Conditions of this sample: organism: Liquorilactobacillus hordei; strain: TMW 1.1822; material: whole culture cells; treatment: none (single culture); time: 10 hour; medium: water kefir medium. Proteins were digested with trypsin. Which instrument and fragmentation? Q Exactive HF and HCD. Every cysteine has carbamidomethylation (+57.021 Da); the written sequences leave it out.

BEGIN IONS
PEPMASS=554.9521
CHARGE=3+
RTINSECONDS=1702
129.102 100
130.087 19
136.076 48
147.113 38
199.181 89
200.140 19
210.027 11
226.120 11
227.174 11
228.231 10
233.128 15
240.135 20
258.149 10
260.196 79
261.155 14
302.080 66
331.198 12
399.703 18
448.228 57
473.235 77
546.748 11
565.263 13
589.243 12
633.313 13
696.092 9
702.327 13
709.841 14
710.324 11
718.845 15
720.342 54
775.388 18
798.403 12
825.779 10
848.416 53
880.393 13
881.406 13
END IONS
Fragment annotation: 129.102 is y1-H2O, 130.087 is y1-NH3, 147.113 is y1, 199.181 is a2, 227.174 is b2, 260.196 is y2, 399.703 is b7-NH3++, 473.235 is y8-H2O++, 633.313 is y5, 702.327 is b12++, 709.841 is y12-H2O++, 710.324 is y12-NH3++, 718.845 is y12++, 720.342 is y6, 775.388 is y13++, 798.403 is b7-NH3
Rank 1: IIEKTDDKSEEDIK - fairly confident
PTMs: none
Chemical formula: C70H119N17O29
Calculated mass: 1661.8360 Da
Explained intensity: 58%
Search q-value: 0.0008
Source protein: Preprotein translocase subunit YajC (BSQ49_03580, A0A3Q8C913)
Residues: 107-120
Precursor neutral mass: 1661.834 Da
Order not fixed by the main ion series: E3-K8, E10-D12